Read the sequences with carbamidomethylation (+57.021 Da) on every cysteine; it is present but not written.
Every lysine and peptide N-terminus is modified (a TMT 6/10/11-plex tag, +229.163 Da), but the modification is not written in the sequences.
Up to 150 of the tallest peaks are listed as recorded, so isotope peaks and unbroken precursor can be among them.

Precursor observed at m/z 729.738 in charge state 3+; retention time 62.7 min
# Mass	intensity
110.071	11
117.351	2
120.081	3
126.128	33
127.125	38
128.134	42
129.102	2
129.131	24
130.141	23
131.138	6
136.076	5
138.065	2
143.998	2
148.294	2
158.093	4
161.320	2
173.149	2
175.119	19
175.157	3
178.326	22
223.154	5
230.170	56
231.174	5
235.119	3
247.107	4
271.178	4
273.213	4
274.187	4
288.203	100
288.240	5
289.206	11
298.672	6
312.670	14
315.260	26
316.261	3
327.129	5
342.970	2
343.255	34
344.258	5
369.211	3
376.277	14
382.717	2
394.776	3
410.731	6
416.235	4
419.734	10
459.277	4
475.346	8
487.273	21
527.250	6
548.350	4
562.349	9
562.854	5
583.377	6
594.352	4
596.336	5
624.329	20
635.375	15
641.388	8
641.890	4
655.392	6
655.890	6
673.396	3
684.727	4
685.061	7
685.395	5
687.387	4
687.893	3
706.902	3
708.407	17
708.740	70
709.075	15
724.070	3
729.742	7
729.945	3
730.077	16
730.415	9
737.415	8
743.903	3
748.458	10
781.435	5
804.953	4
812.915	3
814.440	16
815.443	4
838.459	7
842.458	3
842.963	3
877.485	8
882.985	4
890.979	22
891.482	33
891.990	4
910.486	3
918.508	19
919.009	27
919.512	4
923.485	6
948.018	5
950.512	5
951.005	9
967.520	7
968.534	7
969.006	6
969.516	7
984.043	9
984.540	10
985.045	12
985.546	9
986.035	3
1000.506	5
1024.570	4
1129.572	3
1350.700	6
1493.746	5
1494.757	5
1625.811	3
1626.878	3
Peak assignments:
- 175.119: y1 +R
- 288.203: y2 +L
- 814.440: y7
- 1000.506: y8 +W
- 1129.572: y9 +E
- 743.903: y10^2 +K
- 343.255: b1 +L
- 594.352: b6^2
- 687.387: b7^2 +W
- 950.512: b12^2
- 158.093: y1-17
- 271.178: y2-17
- 315.260: a1
- 708.407: precursor-64^3
- 724.070: precursor-17^3
- 729.742: precursor^3
- 527.250: int. PSNLD
- 230.170: intact tag
- 126.128: reporter ion
- 127.125: reporter ion
- 128.134: reporter ion
- 129.131: reporter ion
- 130.141: reporter ion
- 131.138: reporter ion
- 231.174: intact tag isotope
- 289.206: y2 isotope
- 316.261: a1 isotope
- 344.258: b1 isotope
- 687.893: b7^2 isotope
- 730.077: precursor^3 isotope
- 730.415: precursor^3 2nd isotope
- 815.443: y7 isotope
Hits:
1. LPM(+15.99)NKEWPSNLDLR: 99%
Modified residues: oxidation on M3; Backbone bonds with an ion: 7 of 13; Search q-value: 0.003; Protein match: Carbamoyl-phosphate synthase [ammonia], mitochondrial (CPS1, P31327); Protein positions: 827-840; Taxon: Homo sapiens; Measured neutral mass: 2186.192 Da; Order taken from the database: P2-N4, P8-D12

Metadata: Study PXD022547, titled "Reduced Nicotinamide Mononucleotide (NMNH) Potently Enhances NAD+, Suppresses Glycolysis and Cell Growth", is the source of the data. Species of origin: Homo sapiens. Conditions of this sample: material: cultured cells. For digestion, trypsin was used. Acquired on Orbitrap Fusion Lumos with HCD.